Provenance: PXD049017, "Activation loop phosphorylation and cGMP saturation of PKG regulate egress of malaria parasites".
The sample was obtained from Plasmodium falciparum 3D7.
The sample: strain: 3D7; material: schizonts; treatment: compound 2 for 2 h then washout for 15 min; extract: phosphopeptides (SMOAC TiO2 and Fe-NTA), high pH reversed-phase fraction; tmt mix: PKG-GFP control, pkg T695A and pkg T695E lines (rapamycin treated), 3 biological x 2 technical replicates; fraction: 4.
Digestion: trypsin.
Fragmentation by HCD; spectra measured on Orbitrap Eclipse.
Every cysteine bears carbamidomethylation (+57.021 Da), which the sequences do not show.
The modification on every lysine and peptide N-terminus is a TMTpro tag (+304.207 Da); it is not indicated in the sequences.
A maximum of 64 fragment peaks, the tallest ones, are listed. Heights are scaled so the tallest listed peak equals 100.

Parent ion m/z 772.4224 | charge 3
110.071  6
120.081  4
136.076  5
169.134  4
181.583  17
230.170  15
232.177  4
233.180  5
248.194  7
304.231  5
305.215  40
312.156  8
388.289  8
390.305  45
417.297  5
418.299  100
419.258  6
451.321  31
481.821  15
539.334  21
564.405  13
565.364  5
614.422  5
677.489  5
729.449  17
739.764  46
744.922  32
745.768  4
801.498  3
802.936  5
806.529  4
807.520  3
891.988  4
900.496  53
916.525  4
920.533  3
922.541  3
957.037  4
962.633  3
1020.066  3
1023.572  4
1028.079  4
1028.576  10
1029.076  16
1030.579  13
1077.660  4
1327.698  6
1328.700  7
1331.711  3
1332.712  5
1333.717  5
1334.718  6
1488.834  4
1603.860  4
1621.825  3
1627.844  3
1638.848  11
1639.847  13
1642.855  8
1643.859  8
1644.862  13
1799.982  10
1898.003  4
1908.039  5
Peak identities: [(451.321, "y1+"), (564.405, "y2+"), (677.489, "y3+"), (806.529, "y4+"), (962.633, "y5+"), (481.821, "y5++"), (1077.660, "y6+"), (539.334, "y6++"), (418.299, "b1+"), (614.422, "b3+"), (729.449, "b4+"), (1488.834, "y10-H3PO4+"), (744.922, "y10-H3PO4++"), (1603.860, "y11-H3PO4+"), (1799.982, "y13-H3PO4+"), (900.496, "y13-H3PO4++"), (390.305, "a1+"), (739.764, "prec-H3PO4+++"), (312.156, "PVD internal"), (305.215, "intact tag")]
Interpretation: IPVDIS[Phospho]NDDREIIK [0.99]
PTMs: phosphorylation on S6
Calculated monoisotopic mass: 2314.2431 Da
Error: +1.0 ppm
Share of listed intensity explained: 62%
Bonds covered: 9 of 13
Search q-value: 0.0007
Protein: Sodium/hydrogen exchanger (PF3D7_1303500, Q8IET0)
Precursor neutral mass: 2314.245 Da
Residues the ladder does not order: P2-V3, I5-D8